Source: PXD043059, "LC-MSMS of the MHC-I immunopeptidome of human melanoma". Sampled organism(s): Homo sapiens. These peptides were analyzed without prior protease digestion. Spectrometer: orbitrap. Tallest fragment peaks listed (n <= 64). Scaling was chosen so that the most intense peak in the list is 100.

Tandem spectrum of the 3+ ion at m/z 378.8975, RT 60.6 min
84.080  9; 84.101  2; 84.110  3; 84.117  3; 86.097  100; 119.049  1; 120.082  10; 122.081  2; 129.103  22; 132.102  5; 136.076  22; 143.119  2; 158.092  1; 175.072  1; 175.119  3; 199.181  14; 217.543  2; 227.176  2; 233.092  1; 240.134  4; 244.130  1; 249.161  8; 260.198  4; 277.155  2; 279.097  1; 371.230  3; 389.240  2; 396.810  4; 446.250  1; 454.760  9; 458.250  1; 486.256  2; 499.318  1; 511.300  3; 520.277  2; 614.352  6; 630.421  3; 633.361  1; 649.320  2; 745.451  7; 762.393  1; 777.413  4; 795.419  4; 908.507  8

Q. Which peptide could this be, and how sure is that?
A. ILYDKLEKI, probability 0.99

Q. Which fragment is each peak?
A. 132.102 is y1, 260.198 is y2, 389.240 is y3, 630.421 is y5, 745.451 is y6, 908.507 is y7, 454.760 is y7++, 511.300 is y8++, 227.176 is b2, 633.361 is b5, 371.230 is y3-H2O, 446.250 is y7-NH3++, 199.181 is a2, 244.130 is int(DK), 249.161 is int(LY-CO), 277.155 is int(LY), 279.097 is int(YD), 486.256 is int(DKLE), 520.277 is int(LYDK), 84.080 is imm K-NH3, 86.097 is imm L/I, 136.076 is imm Y

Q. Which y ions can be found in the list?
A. y1, y2, y3, y5, y6, y7 and y8.

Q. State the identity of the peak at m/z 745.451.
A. Assignment for m/z 745.451: y6, i.e. the last 6 residues (DKLEKI), charge 1+.